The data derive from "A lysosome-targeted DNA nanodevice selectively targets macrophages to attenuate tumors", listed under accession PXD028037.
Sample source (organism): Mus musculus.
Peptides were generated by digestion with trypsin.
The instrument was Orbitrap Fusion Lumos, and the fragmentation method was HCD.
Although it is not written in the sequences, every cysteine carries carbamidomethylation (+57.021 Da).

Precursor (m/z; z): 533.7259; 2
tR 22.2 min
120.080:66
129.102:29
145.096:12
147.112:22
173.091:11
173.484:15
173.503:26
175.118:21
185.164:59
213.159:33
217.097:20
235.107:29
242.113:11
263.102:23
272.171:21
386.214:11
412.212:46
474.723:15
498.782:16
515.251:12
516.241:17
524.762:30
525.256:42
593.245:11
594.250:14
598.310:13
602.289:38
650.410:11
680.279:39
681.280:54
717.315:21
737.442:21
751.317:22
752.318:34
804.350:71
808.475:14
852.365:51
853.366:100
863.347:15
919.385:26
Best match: FDSDSENPR, firm
Chemical formula: C43H63N13O19
Cleavages seen: 8 of 8
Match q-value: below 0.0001
Observed mass: 1065.437 Da
Peak assignments:
804.350  y7
120.080  Imm-F
602.289  y5
235.107  a2
919.385  y8
263.102  b2
272.171  y2
175.118  y1
717.315  y6
515.251  y4
386.214  y3
Probably co-isolated: VLTASGNSCR, 2+, precursor 532.76. Ions: b2 213.159, y5 593.245, y6 680.279, y7 751.317, y8 852.365